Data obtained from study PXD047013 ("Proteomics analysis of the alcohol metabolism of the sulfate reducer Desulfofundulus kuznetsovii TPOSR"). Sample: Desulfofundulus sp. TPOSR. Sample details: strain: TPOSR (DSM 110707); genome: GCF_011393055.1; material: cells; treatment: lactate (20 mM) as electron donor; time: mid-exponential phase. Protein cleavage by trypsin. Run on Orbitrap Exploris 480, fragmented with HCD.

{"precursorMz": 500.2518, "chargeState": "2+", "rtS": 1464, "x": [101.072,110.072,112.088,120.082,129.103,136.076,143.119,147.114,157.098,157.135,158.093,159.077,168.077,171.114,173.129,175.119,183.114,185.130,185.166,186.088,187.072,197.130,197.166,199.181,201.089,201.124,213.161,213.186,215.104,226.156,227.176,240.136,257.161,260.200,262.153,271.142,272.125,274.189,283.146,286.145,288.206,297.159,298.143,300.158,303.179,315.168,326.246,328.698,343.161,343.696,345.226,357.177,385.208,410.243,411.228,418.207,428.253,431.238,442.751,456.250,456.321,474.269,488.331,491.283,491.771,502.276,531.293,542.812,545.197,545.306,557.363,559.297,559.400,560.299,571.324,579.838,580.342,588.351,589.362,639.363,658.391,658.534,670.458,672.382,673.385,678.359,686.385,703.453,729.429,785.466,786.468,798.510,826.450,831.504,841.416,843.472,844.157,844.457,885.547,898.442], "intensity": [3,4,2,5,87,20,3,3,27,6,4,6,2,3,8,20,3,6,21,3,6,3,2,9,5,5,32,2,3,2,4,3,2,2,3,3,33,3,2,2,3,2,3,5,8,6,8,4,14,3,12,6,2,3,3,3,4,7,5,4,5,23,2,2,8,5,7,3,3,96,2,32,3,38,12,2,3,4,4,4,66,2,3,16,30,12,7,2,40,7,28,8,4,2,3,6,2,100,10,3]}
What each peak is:
y1: 175.119
y2: 303.179
y3: 418.207
y4: 531.293
y5: 678.359
y6: 841.416
y7: 898.442
b2: 159.077
y1-17: 158.093
imm(Q): 101.072
imm(R-17): 112.088
imm(F): 120.082
imm(Y): 136.076
Putative peptide: TGYFLDQR (fairly confident, 90%)
Modifications: none; Elemental formula: C45H66N12O14; Precursor mass error: +6.9 ppm; Bonds covered: 7 of 7; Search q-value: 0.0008; Observed mass: 998.489 Da; Residues the ladder does not order: none
Probably co-isolated: ISGALTPVLK, 2+, precursor 499.82. Ions: y1 147.114, b2 201.124, y2 260.200, y4 456.321, y5 557.363, y8 798.510, y9 885.547